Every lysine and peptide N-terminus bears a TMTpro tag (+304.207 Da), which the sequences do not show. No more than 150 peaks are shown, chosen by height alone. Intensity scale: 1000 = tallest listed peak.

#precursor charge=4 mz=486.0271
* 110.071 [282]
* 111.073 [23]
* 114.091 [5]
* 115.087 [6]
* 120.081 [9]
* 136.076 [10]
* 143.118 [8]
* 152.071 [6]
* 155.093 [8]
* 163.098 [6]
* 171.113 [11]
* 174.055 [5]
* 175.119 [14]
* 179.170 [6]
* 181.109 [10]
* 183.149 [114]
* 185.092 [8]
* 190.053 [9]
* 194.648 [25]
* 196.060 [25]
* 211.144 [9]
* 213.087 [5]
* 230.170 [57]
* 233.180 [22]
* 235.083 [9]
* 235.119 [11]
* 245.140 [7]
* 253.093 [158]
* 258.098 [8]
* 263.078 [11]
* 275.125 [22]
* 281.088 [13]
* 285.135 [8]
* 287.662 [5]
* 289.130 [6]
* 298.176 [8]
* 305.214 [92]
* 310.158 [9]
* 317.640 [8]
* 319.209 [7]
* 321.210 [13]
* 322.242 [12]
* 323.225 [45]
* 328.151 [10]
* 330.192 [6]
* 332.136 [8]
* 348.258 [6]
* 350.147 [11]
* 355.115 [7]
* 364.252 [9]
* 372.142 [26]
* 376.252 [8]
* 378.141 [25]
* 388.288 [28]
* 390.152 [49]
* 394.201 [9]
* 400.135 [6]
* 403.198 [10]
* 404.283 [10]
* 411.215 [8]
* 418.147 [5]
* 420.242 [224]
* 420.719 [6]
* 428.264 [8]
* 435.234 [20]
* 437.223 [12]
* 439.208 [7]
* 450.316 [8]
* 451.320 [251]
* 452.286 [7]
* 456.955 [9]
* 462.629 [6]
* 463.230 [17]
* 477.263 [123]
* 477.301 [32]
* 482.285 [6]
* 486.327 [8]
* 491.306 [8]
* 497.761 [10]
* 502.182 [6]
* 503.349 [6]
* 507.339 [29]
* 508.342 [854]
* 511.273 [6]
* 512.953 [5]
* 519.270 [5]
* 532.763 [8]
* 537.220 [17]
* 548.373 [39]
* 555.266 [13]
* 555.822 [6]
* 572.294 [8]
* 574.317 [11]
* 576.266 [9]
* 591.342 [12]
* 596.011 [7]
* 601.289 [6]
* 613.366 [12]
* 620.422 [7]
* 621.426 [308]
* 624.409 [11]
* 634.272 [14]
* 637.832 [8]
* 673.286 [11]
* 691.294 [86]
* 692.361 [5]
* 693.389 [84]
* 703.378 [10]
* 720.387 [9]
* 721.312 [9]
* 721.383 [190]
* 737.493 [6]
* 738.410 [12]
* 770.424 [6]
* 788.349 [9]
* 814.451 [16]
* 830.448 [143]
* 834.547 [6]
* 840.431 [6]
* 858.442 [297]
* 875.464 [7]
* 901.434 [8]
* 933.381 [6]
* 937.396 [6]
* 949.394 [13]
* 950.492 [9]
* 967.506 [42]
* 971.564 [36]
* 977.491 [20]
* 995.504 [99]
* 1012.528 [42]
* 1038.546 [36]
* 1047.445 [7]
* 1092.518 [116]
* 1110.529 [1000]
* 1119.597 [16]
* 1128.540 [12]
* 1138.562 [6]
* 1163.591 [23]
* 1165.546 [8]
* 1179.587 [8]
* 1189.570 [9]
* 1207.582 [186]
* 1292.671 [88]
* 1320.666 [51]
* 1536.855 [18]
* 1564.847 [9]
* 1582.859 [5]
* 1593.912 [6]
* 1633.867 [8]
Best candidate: DGPFHHDPILGK (99%)
Mods: only the fixed ones
Calculated mass: 1940.0765 Da
Precursor error: +1.4 ppm
Intensity explained: 79%
Bond coverage: 11 of 11
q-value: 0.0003
Protein match: Cubilin (Cubn, Q9JLB4)
Residues whose order the peaks leave open: none
Fragment assignments: [(1110.53, "b7"), (508.34, "y2"), (621.43, "y3"), (858.44, "b5"), (110.07, "imm H"), (451.32, "y1"), (420.24, "b1"), (721.38, "b4"), (1207.58, "b8"), (253.09, "int HD"), (830.45, "a5"), (477.26, "b2"), (1092.52, "b7-H2O"), (183.15, "int PI-CO"), (995.50, "b6"), (305.21, "cleaved tag"), (1292.67, "a9"), (693.39, "a4"), (1320.67, "b9"), (390.15, "int HHD"), (967.51, "a6"), (111.07, "imm H isotope"), (275.13, "int HH"), (977.49, "b6-H2O"), (537.22, "int FHHD"), (463.23, "int HDPI"), (634.27, "int PFHHD"), (171.11, "int LG"), (350.15, "int HDP"), (574.32, "b3"), (703.38, "b4-H2O"), (403.20, "b8+++"), (211.14, "int PI"), (120.08, "imm F"), (1189.57, "b8-H2O"), (185.09, "int DP-CO"), (1179.59, "a8"), (143.12, "int LG-CO"), (285.14, "int FH"), (439.21, "int GPFH"), (840.43, "b5-H2O"), (420.72, "b5-H2O++"), (213.09, "int DP")]

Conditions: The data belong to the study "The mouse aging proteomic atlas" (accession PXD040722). Derived from Mus musculus. Proteomic atlas of aging across eight mouse tissues (aorta, brain, heart, kidney, liver, lung, gastrocnemius muscle, abdominal skin) from male mice aged 6, 15, 24 and 30 months, with 4 biological replicates per age. Whole-tissue lysates and, for five tissues, a low-soluble protein-enriched fraction were analysed with TMT16plex labelling, so each multiplexed run combines all ages. Conditions of this sample: strain: C57BL/6J; genotype: wild type; mixed in run: ages 6, 15, 24 and 30 months. Enzymatic digestion was performed using trypsin. Measured on Orbitrap Fusion Lumos.